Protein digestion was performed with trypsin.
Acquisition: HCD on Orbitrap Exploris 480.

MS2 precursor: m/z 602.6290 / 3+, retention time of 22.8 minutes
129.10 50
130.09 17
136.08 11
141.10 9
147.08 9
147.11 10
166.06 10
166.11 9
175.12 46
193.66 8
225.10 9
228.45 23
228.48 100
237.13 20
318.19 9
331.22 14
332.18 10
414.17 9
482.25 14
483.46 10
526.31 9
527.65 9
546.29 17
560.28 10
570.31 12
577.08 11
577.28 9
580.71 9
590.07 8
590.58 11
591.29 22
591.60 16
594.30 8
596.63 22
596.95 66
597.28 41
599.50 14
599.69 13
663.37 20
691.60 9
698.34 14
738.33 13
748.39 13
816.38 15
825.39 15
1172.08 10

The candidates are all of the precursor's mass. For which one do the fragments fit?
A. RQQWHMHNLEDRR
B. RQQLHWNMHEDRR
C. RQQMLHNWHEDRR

Choose B, RQQLHWNMHEDRR. b and y ion matches: 6 for A, 10 for B and 6 for C.

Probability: 99%
Assignments:
166.11  y2^2
175.12  y1
331.22  y2
332.18  b5^2
482.25  b7^2
526.31  b4
596.63  parent-H2O^3
596.95  parent-NH3^3
663.37  b5
738.33  b11^2
816.38  b12^2
825.39  y12^2